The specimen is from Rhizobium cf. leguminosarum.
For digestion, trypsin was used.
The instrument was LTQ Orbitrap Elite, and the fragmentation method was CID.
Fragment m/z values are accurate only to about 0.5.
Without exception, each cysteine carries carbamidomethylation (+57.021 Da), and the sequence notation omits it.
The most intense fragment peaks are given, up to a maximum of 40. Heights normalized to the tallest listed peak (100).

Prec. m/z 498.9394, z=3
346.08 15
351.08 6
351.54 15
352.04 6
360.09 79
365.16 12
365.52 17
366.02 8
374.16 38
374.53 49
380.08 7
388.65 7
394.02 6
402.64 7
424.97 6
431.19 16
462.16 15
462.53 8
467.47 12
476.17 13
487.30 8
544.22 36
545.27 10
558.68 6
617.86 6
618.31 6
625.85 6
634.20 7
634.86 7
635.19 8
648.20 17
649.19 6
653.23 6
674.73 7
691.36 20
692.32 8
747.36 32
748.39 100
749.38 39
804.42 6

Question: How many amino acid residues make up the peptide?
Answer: It has 14 residues.

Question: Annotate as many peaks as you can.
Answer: y4 = 431.19, y5 +L = 544.22, y6 +F = 691.36, y6^2 = 346.08, y7 +G = 748.39, b3 +IEH = 380.08, b6 +PNG = 648.20, b7 +V = 747.36, b7^2 = 374.16, b8 +G = 804.42, b8^2 = 402.64, b9^2 +F = 476.17, b13^2 = 674.73, b7-18^2 = 365.16, y5+i = 545.27, b6+i = 649.19, y6+i = 692.32, y7+i = 749.38

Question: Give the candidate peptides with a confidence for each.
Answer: IEHPNGVGFLNAVK (confidence 99%)

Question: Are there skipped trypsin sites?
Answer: No missed sites.